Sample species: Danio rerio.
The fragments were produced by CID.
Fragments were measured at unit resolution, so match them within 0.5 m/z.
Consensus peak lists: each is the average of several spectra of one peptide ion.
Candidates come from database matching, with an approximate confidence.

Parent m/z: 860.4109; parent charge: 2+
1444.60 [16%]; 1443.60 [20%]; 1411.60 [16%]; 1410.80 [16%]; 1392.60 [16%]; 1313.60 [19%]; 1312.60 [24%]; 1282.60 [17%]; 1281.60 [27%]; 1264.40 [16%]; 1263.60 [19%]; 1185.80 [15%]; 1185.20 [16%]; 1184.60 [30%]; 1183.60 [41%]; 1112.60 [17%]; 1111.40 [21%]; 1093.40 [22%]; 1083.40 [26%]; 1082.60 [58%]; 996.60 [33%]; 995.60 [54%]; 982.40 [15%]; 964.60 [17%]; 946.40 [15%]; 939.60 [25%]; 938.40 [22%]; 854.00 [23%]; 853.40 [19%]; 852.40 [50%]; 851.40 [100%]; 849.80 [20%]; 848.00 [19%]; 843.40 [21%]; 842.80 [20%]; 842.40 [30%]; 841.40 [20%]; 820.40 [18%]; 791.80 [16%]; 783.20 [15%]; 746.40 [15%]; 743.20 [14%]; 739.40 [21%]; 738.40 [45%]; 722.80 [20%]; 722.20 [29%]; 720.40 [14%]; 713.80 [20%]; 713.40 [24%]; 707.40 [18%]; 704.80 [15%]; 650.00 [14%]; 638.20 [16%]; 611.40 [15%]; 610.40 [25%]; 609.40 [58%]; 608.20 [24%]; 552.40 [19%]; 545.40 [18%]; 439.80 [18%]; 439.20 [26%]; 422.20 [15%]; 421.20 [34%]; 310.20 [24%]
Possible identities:
  YLMETSGSLEGLEYK (confidence 0.99)
Mods: none
Monoisotopic mass: 1718.8073 Da
Intensity explained: 54%
Peaks accounted for: 310.20 y2, 421.20 y3-H2O, 439.20 y3, 552.40 y4, 609.40 y5, 610.40 y5 M+1, 638.20 b5, 707.40 b6-H2O, 720.40 y6-H2O, 738.40 y6, 739.40 y6 M+1, 841.40 a8, 938.40 y8, 982.40 b9, 995.60 y9, 996.60 y9 M+1, 1082.60 y10, 1083.40 y10 M+1, 1111.40 b10, 1112.60 b10 M+1, 1183.60 y11, 1184.60 y11 M+1, 1263.60 b12-H2O, 1264.40 b12-H2O M+1, 1281.60 b12, 1282.60 b12 M+1, 1312.60 y12, 1313.60 y12 M+1, 1392.60 b13-H2O, 1410.80 b13, 1443.60 y13, 1444.60 y13 M+1